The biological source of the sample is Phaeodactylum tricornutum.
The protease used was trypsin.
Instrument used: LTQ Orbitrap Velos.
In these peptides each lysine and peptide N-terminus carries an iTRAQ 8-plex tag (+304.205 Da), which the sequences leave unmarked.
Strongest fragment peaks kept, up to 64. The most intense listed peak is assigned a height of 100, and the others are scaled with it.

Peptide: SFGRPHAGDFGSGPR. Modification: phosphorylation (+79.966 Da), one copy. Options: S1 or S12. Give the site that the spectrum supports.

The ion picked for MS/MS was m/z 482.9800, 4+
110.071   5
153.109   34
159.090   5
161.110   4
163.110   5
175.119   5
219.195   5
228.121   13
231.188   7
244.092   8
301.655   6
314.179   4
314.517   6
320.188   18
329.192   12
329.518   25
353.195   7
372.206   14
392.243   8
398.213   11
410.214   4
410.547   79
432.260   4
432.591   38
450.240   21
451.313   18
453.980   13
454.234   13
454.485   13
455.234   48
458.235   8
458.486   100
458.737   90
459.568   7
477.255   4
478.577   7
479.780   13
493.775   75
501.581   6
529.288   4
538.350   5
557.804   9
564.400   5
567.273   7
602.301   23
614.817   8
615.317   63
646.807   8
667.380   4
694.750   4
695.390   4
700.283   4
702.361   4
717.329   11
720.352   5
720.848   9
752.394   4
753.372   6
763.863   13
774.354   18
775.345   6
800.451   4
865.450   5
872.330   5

S12, not S1, is consistent with b9^3 at 410.547, b6^2 at 493.775 and b9^2 at 615.317. The modification is on S12: SFGRPHAGDFGS(ph)GPR.

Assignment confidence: 99%
Fragment matches: Imm-H 110.071, y1 175.119, y5-98^2 228.121, internal AGD 244.092, y6-98^2 301.655, y3 329.192, b6^3 329.518, b7^3 353.195, b8^3 372.206, b1 392.243, y4-98 398.213, b9^3 410.547, y5-98 455.234, p-98^4 458.486, p-98^4+i 458.737, b10^3 459.568, b11^3 478.577, b6^2 493.775, b7^2 529.288, b8^2 557.804, y6-98 602.301, b9^2 615.317, y13-98^2 646.807, y6 700.283, y7-98 717.329, y14-98^2 720.352, y8-98 774.354, y8 872.330